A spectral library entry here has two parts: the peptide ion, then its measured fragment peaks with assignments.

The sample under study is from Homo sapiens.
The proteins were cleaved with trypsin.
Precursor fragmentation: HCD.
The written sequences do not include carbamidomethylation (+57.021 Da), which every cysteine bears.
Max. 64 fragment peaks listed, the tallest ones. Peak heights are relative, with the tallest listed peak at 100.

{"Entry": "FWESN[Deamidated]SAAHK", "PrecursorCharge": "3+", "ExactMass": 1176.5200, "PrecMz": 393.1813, "m_z": [101.07, 102.06, 110.07, 120.08, 129.10, 130.06, 130.09, 132.08, 136.08, 137.10, 137.12, 147.04, 147.11, 149.02, 155.08, 155.13, 159.09, 167.03, 170.06, 171.08, 174.05, 175.09, 187.14, 189.09, 199.07, 199.18, 212.15, 215.14, 227.17, 237.61, 257.14, 262.14, 265.12, 268.21, 284.17, 293.11, 306.16, 314.65, 318.19, 327.18, 334.16, 355.21, 358.17, 385.24, 404.68, 413.69, 426.25, 433.22, 474.22, 496.33, 507.22, 513.28, 543.27, 544.25, 551.29, 561.28, 569.30, 585.31, 593.29, 607.35, 625.37, 628.31, 674.36, 715.33], "ab": [6, 10, 19, 85, 32, 8, 9, 7, 100, 13, 26, 7, 20, 42, 6, 31, 15, 9, 7, 5, 10, 36, 72, 5, 5, 24, 16, 14, 8, 11, 6, 10, 20, 6, 10, 6, 15, 8, 14, 14, 10, 7, 7, 9, 7, 14, 9, 7, 18, 18, 8, 10, 5, 7, 9, 11, 21, 5, 11, 6, 25, 8, 19, 10], "label": ["", "Imm-E", "Imm-H", "Imm-F", "y1-H2O+", "", "y1-NH3+", "", "", "", "", "", "y1+", "", "", "", "Imm-W", "", "", "", "", "", "", "", "", "", "", "", "", "", "y5++", "", "", "", "y2+", "", "a2+", "y6++", "", "", "b2+", "y3+", "y7++", "", "", "y8-H2O++", "y4+", "", "", "", "y9-NH3++", "y5+", "", "", "", "", "", "", "", "", "", "y6+", "", "y7+"]}
Probability: 99%

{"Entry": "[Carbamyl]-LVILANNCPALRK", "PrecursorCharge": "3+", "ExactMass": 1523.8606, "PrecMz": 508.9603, "m_z": [110.07, 119.05, 120.08, 129.10, 130.06, 136.08, 147.11, 157.10, 157.13, 159.09, 170.06, 185.13, 185.16, 186.09, 187.09, 199.18, 213.16, 219.11, 227.17, 228.17, 237.12, 251.15, 256.16, 257.14, 290.15, 303.21, 326.24, 369.25, 382.22, 398.22, 429.73, 449.75, 478.24, 481.25, 486.75, 513.29, 513.76, 522.27, 523.27, 570.30, 578.81, 584.39, 609.36, 613.37, 626.85, 632.78, 635.36, 679.39, 680.40, 684.89, 744.42, 762.43, 763.43, 780.44, 781.44, 791.44, 858.46, 904.52, 926.50, 944.51, 972.50, 1026.52, 1043.54, 1156.62], "ab": [33, 3, 9, 42, 10, 100, 3, 53, 3, 3, 10, 3, 23, 3, 3, 15, 16, 3, 11, 4, 5, 6, 32, 5, 3, 5, 4, 6, 5, 13, 3, 3, 3, 19, 15, 3, 4, 39, 3, 6, 44, 24, 4, 4, 5, 4, 46, 3, 8, 13, 9, 7, 25, 3, 12, 12, 9, 9, 4, 3, 10, 3, 16, 4], "label": ["", "", "", "a1+", "", "", "y1+", "b1+", "int. LA-CO", "", "", "int. LA", "int. VI-CO", "int. AN", "", "int. IL-CO", "int. VI", "", "int. IL", "a2+", "", "", "b2+", "", "", "y2+", "int. VIL", "b3+", "", "", "y7++", "", "y8-NH3++", "", "y8++", "", "y9-NH3++", "y9++", "", "y10-NH3++", "y10++", "y5+", "", "", "y11-NH3++", "", "y11++", "", "", "y12++", "y6+", "", "", "", "", "", "y7+", "", "", "", "y8+", "y9-NH3+", "y9+", "y10+"]}
Probability: 99%

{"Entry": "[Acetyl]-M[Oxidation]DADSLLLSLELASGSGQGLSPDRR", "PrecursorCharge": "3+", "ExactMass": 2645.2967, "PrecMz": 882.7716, "m_z": [120.08, 129.10, 136.08, 148.04, 162.06, 175.12, 187.07, 190.05, 199.18, 201.12, 208.11, 227.17, 241.08, 245.09, 287.07, 288.20, 297.07, 302.10, 305.08, 313.21, 314.10, 314.20, 326.17, 331.22, 371.12, 376.12, 389.13, 400.23, 458.10, 491.14, 499.20, 517.21, 560.17, 578.18, 601.35, 613.31, 644.33, 673.25, 700.86, 714.42, 758.42, 765.39, 779.95, 821.93, 865.45, 921.99, 932.48, 978.53, 1008.56, 1009.06, 1035.08, 1045.58, 1046.56, 1078.59, 1109.54, 1127.59, 1136.10, 1171.63, 1199.57, 1201.66, 1220.62, 1229.14, 1270.61, 1541.80], "ab": [6, 4, 6, 6, 8, 21, 6, 100, 4, 9, 5, 4, 7, 11, 5, 4, 4, 5, 51, 6, 13, 4, 4, 34, 8, 14, 6, 6, 4, 9, 13, 8, 11, 8, 4, 4, 4, 6, 10, 8, 4, 6, 4, 6, 26, 28, 5, 32, 6, 8, 11, 8, 4, 29, 9, 6, 26, 9, 6, 4, 9, 29, 6, 4], "label": ["", "", "", "", "a1+", "y1+", "int. DA", "b1+", "int. LL-CO", "int. SL", "", "int. LL", "b2-CH4SO+", "", "b2-H2O+", "", "", "int. DAD", "b2+", "y2-H2O+", "", "", "", "y2+", "", "b3+", "int. DADS", "", "", "b4+", "", "", "b5-H2O+", "b5+", "", "y5-NH3+", "y13++", "b6-H2O+", "y14++", "", "", "y15++", "", "y16++", "y17++", "y18++", "", "y19++", "", "", "y20++", "", "", "y21++", "", "y22-NH3++", "y22++", "y23++", "y12-NH3+", "", "y24-NH3++", "y24++", "y13-NH3+", ""]}
Probability: 99%